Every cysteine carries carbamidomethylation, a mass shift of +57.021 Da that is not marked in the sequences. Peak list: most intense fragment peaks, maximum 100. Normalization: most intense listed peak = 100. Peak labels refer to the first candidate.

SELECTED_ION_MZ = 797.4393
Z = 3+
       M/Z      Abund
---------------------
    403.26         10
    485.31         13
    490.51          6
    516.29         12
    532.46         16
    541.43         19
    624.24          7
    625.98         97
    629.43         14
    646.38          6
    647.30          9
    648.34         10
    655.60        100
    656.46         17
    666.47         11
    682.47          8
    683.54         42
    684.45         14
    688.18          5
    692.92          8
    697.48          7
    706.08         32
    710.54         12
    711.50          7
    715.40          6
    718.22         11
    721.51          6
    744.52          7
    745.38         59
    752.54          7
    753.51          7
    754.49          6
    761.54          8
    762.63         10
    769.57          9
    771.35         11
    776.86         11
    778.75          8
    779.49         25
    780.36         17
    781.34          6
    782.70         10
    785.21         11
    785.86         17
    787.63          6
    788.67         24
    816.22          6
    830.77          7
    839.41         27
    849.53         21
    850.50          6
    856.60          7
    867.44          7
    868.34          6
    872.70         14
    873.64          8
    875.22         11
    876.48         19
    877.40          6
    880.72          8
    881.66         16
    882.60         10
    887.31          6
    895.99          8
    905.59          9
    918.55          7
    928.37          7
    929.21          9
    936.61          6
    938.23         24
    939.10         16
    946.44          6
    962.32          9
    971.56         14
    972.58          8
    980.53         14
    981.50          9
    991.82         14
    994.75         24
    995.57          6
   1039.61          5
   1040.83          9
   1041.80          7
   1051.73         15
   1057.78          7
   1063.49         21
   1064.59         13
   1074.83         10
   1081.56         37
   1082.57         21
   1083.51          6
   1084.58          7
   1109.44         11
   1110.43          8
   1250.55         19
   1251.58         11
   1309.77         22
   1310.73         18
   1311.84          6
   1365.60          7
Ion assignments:
  403.26 y3
  516.29 y4
  532.46 b10-H2O++
  541.43 b10++
  624.24 b6-H2O
  629.43 y5
  655.60 y11++
  706.08 y12++
  710.54 b13++
  762.63 y13++
  839.41 y7-NH3 or a8
  856.60 y7
  867.44 b8
  875.22 y15++
  881.66 b16++
  938.23 b17++
  971.56 y8
  972.58 y8 M+1
  980.53 b9
  981.50 b9 M+1
  994.75 b18++
  1074.83 y19++
  1081.56 b10
  1082.57 b10 M+1
  1084.58 y9
  1309.77 y11
  1310.73 y11 M+1
Potential peptides:
1. ELGGREPQITPQIDNLLILDR - 99%
Chemical formula: C104H176N30O34
Monoisotopic mass: 2389.2965 Da
Error: -0.2 ppm
Order not shown by the fragments: E1-L2, G3-E6, P7-Q8, P11-Q12, N15-L16, L19-R21

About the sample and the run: Organism(s): Magallana gigas. Proteins were digested with trypsin. MS2 resolution: low (0.5 m/z tolerance).